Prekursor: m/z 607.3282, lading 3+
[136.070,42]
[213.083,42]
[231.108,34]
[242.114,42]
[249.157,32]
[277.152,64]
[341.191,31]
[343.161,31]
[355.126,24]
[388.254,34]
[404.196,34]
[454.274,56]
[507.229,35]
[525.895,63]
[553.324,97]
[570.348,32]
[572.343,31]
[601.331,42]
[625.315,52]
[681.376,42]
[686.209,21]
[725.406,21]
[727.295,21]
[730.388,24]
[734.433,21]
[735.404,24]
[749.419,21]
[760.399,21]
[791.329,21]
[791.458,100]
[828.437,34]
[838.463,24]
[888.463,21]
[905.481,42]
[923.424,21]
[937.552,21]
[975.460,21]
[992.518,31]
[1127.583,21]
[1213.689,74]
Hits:
  [+57.0215]-SPVIVQFSNGGAAFIAGK (0.35)
  none of these (0.65)
Peak assignments: b2 at 242.114, y4 at 388.254, b4 at 454.274, b5 at 553.324, precursor-H2O^3+ at 601.331, y13-H2O^2+ at 625.315, y8 at 734.433, y17^2+ at 838.463, y10-NH3 at 888.463, y10 at 905.481, y11 at 992.518

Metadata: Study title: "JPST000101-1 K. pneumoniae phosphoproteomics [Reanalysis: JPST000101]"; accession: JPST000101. The specimen is from Klebsiella pneumoniae. Sample details: extract: phosphopeptide enrichment. The proteins underwent trypsin digestion. Source instrument: TripleTOF 5600.